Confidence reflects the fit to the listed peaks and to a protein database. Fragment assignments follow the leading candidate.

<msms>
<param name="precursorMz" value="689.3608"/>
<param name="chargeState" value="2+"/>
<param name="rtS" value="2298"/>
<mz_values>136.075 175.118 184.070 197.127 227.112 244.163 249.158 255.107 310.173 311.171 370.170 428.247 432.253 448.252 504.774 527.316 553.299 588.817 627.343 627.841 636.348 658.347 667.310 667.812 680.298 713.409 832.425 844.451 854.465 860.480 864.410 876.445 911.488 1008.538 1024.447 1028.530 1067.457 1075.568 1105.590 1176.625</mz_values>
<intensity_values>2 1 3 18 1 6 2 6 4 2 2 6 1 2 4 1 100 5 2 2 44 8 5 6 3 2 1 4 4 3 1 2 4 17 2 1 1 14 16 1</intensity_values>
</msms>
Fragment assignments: 175.12: y1 | 184.07: b2-H2O | 197.13: int(PV) | 255.11: b3-H2O | 370.17: b4 | 432.25: y4 | 448.25: int(PPGPV) | 504.77: y10^2 | 553.30: y11^2 | 588.82: y12^2 | 658.35: y6 | 854.47: y8 | 911.49: y9 | 1008.54: y10 | 1105.59: y11 | 1176.63: y12
Top candidate: [+57.0215]-GSAPPGPVPEGSIR (prob. 70%)
Observed mass: 1376.707 Da

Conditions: The sample is from Homo sapiens. The digest was prepared with trypsin. Instrument: Orbitrap Fusion Lumos; fragmentation: HCD.